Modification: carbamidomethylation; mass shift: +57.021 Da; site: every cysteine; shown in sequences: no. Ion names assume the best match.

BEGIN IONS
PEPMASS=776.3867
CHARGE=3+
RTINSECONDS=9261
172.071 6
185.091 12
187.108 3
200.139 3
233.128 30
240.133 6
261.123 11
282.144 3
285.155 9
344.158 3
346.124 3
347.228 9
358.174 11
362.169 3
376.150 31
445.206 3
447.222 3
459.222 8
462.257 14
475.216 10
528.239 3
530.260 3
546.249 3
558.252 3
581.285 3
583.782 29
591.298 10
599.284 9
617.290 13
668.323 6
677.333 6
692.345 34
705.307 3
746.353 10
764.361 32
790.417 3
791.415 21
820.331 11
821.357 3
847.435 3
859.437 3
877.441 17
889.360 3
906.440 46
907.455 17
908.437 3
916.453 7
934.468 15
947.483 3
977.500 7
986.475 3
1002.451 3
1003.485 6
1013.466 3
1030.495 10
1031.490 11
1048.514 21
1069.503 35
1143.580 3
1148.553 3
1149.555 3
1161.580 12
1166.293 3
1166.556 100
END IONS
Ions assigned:
| m/z | ion |
|---|---|
| 172.071 | internal GN |
| 185.091 | b2 |
| 233.128 | internal PY-28 |
| 261.123 | internal PY |
| 282.144 | b3 |
| 285.155 | internal LGN |
| 344.158 | internal PYT-18 |
| 346.124 | internal TED |
| 347.228 | y3 |
| 358.174 | internal PPY |
| 362.169 | internal PYT |
| 376.150 | internal PYD |
| 445.206 | b4 |
| 459.222 | internal PPYT |
| 462.257 | y4 |
| 475.216 | internal PYDV |
| 528.239 | b5-18 |
| 530.260 | internal PPYTA |
| 546.249 | b5 |
| 583.782 | y10^2 |
| 591.298 | y5 |
| 599.284 | b6-18 |
| 617.290 | b6 |
| 692.345 | y6 |
| 705.307 | internal PYDVTE |
| 746.353 | b7-18 |
| 764.361 | b7 |
| 791.415 | y7 |
| 859.437 | b8-18 |
| 877.441 | b8 |
| 906.440 | y8 |
| 916.453 | b9-18 |
| 934.468 | b9 |
| 1030.495 | b10-18 |
| 1031.490 | b10-17 |
| 1048.514 | b10 |
| 1069.503 | y9 |
| 1143.580 | b11-18 |
| 1148.553 | y10-18 |
| 1149.555 | y10-18 isotope |
| 1161.580 | b11 |
| 1166.556 | y10 |
Peptide candidates:
- SPPYTAFLGNLPYDVTEDSIK (prob. 0.99)
Mods: none
Calculated mass: 2326.1369 Da
Mass error: +0.6 ppm
Intensity explained: 86%
Bonds covered: 17 of 20
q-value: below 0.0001
Protein match: Eukaryotic translation initiation factor 4B (Eif4b, Q8BGD9)
Residues whose order the peaks leave open: S1-P2, S19-K21

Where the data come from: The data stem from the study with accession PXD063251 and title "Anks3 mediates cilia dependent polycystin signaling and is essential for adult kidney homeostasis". Sample from Mus musculus. Sample details: strain: Pkd1 flox/flox; Pax8rtTA; TetOCre; material: primary kidney cell culture; extract: anti-Anks3 immunoprecipitate, 75 kDa gel band. Proteolytic enzyme: trypsin. Instrument = Q Exactive Plus.